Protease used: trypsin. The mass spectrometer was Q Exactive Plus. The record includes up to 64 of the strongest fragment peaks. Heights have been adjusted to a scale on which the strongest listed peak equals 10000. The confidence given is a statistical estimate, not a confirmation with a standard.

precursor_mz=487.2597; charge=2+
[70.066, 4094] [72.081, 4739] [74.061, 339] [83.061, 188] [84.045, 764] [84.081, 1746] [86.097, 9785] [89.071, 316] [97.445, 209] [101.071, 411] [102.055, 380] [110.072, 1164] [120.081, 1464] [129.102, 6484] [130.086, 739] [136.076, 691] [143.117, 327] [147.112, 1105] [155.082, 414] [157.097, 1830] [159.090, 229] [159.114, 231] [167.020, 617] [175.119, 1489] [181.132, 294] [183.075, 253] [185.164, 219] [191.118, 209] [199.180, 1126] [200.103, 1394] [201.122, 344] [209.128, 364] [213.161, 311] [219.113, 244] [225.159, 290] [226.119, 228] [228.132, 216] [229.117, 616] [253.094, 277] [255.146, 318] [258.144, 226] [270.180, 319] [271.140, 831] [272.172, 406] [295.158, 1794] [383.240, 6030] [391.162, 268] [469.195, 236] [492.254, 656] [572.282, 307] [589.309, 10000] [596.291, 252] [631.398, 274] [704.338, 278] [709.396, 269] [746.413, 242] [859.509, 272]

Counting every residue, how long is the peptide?
9 residues long.

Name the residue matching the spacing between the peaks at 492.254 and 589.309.
They sit 97.055 apart, and that matches proline (P) (residue mass 97.053).

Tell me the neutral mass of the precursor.
The value is 972.505 Da, the product of (m/z − 1.00728) and 2.

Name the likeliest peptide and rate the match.
GVLDPGYPR (0.99)

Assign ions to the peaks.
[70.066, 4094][immonium P] [72.081, 4739][immonium V] [74.061, 339][n/a] [83.061, 188][n/a] [84.045, 764][n/a] [84.081, 1746][n/a] [86.097, 9785][immonium L/I] [89.071, 316][n/a] [97.445, 209][n/a] [101.071, 411][n/a] [102.055, 380][n/a] [110.072, 1164][n/a] [120.081, 1464][n/a] [129.102, 6484][a2] [130.086, 739][n/a] [136.076, 691][immonium Y] [143.117, 327][n/a] [147.112, 1105][n/a] [155.082, 414][PG internal] [157.097, 1830][b2] [159.090, 229][n/a] [159.114, 231][n/a] [167.020, 617][n/a] [175.119, 1489][y1] [181.132, 294][n/a] [183.075, 253][n/a] [185.164, 219][VL-CO internal] [191.118, 209][n/a] [199.180, 1126][n/a] [200.103, 1394][n/a] [201.122, 344][LD-CO internal] [209.128, 364][n/a] [213.161, 311][VL internal] [219.113, 244][n/a] [225.159, 290][n/a] [226.119, 228][n/a] [228.132, 216][n/a] [229.117, 616][LD internal] [253.094, 277][n/a] [255.146, 318][y2-NH3] [258.144, 226][n/a] [270.180, 319][b3] [271.140, 831][n/a] [272.172, 406][y2] [295.158, 1794][y5(2+)] [383.240, 6030][n/a] [391.162, 268][n/a] [469.195, 236][n/a] [492.254, 656][y4] [572.282, 307][y5-NH3] [589.309, 10000][y5] [596.291, 252][n/a] [631.398, 274][n/a] [704.338, 278][y6] [709.396, 269][n/a] [746.413, 242][n/a] [859.509, 272][n/a]

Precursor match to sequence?
Calc. m/z 487.2587, error +2.0 ppm.